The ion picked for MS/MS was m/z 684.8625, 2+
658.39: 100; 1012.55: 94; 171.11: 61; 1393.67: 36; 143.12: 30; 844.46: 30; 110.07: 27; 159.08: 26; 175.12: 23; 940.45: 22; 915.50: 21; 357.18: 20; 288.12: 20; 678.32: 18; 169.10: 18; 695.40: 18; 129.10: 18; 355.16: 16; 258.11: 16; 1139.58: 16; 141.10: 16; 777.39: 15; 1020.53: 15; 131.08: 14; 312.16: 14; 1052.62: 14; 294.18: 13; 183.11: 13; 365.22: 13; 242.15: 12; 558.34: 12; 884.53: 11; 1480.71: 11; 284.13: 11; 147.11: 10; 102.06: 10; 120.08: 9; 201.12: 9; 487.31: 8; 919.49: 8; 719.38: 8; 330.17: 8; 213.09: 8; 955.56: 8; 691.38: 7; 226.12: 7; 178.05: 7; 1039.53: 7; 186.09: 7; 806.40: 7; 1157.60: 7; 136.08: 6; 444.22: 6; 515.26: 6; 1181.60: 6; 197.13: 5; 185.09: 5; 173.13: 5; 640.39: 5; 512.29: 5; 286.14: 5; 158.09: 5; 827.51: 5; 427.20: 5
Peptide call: VAADPAGEPPVAFK
Conf.: secure
Modifications: none | Monoisotopic mass: 1367.7085 Da | Precursor mass error: +1.4 ppm | Bond coverage: 9 of 13 | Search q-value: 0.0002 | Measured neutral mass: 1367.710 Da
Annotated peaks: 147.11: y1 | 294.18: y2 | 365.22: y3 | 658.39: y6 | 844.46: y8 | 915.50: y9 | 1012.55: y10 | 171.11: b2 | 242.15: b3 | 357.18: b4 | 129.10: y1-H2O | 1181.60: y12-NH3 | 143.12: a2 | 141.10: internal PA-CO | 169.10: internal PA | 185.09: internal DP-CO | 197.13: internal PV | 213.09: internal DP | 226.12: internal PAG | 258.11: internal AAD | 284.13: internal ADP | 355.16: internal AADP | 512.29: internal PPVAF | 102.06: imm. E | 120.08: imm. F

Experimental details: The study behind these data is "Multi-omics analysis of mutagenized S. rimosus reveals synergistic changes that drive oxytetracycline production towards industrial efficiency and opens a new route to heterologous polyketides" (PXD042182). Material from Streptomyces rimosus subsp. rimosus was analysed. Recorded for this sample: material: cells. Digestion: trypsin. The mass spectrometer used for acquisition was Q Exactive HF. Peaks come from MaxQuant's processed lists, in which most multiply charged fragments are given as 1+.